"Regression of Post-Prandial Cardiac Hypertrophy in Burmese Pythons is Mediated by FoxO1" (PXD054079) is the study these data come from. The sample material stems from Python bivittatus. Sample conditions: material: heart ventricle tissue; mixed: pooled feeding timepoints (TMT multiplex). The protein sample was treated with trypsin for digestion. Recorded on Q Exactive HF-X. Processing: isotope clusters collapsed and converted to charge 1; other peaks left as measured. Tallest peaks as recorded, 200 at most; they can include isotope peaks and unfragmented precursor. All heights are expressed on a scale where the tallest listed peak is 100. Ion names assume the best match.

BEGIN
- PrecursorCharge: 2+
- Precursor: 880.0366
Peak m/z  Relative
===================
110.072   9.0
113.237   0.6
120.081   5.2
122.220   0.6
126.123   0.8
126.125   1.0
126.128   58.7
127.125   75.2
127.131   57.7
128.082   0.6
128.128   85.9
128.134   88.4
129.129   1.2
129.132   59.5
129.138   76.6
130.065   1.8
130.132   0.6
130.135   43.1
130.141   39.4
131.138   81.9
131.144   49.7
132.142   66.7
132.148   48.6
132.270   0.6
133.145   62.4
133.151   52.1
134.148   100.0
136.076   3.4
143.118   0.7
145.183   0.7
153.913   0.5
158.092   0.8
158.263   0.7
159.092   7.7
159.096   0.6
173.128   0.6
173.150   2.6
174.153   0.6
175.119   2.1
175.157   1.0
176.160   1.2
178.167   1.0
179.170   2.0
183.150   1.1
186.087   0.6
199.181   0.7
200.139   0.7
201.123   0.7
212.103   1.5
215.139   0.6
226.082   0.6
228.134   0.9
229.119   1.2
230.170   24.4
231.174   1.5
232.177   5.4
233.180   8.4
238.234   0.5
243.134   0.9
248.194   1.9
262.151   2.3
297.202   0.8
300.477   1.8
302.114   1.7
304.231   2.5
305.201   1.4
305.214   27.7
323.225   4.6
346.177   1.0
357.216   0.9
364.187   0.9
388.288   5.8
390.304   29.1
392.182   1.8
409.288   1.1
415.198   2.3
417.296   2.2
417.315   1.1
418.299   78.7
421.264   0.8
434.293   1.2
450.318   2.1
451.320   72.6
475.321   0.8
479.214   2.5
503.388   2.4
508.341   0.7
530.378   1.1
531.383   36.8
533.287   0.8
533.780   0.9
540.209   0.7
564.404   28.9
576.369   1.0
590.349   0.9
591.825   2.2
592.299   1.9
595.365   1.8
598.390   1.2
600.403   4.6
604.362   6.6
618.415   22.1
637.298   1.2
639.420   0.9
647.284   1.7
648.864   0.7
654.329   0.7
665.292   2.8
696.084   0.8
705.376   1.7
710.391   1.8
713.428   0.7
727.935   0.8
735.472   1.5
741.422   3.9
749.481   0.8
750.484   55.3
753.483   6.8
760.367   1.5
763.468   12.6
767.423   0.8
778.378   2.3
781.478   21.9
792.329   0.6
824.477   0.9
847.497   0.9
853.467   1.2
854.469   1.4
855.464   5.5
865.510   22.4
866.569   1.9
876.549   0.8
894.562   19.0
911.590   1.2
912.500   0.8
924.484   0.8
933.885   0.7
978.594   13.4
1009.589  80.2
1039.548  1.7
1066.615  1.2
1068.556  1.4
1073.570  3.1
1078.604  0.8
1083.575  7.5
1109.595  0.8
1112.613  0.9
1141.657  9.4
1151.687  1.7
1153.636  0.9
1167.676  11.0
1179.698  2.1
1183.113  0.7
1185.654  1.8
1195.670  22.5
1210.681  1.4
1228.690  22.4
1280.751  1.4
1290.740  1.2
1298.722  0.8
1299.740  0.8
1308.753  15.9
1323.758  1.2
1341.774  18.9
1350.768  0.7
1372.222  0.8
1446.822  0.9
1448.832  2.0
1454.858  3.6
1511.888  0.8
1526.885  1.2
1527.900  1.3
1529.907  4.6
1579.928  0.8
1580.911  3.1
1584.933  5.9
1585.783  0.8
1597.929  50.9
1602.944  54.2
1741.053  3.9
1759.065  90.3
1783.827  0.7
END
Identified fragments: 451.320 (y1) | 564.404 (y2) | 750.484 (y3) | 865.510 (y4) | 978.594 (y5) | 1141.657 (y6) | 1228.690 (y7) | 1341.774 (y8) | 418.299 (b1) | 531.383 (b2) | 618.415 (b3) | 781.478 (b4) | 894.562 (b5) | 1009.589 (b6) | 1195.670 (b7) | 1308.753 (b8) | 434.293 (y1-17) | 847.497 (y4-18) | 1210.681 (y7-18) | 1323.758 (y8-18) | 600.403 (b3-18) | 763.468 (b4-18) | 876.549 (b5-18) | 1290.740 (b8-18) | 390.304 (a1) | 503.388 (a2) | 753.483 (a4) | 866.569 (a5) | 1167.676 (a7) | 1280.751 (a8) | 1759.065 (p) | 173.128 (int. IS-28) | 201.123 (int. IS) | 229.119 (int. LD) | 302.114 (int. DW) | 346.177 (int. ISY-18) | 364.187 (int. ISY) | 392.182 (int. YLD) | 415.198 (int. LDW) | 479.214 (int. SYLD) | 136.076 (Y immonium) | 159.092 (W immonium) | 305.214 (whole tag) | 126.123 (tag reporter) | 126.125 (tag reporter) | 126.128 (tag reporter) | 127.125 (tag reporter) | 127.131 (tag reporter) | 128.128 (tag reporter) | 128.134 (tag reporter) | 129.129 (tag reporter) | 129.132 (tag reporter) | 129.138 (tag reporter) | 130.132 (tag reporter) | 130.135 (tag reporter) | 130.141 (tag reporter) | 131.138 (tag reporter) | 131.144 (tag reporter) | 132.142 (tag reporter) | 132.148 (tag reporter) | 133.145 (tag reporter) | 133.151 (tag reporter) | 134.148 (tag reporter)
Best hit: (tmtpro)-IISYLDWIK(tmtpro) [0.99]
Calculated monoisotopic mass: 1758.0577 Da
Precursor mass error: +0.5 ppm
From protein: complement subcomponent C1r (C1R, A0A9F2NP12)
Residues: 696-704
Observed mass: 1758.059 Da
Order taken from the database: none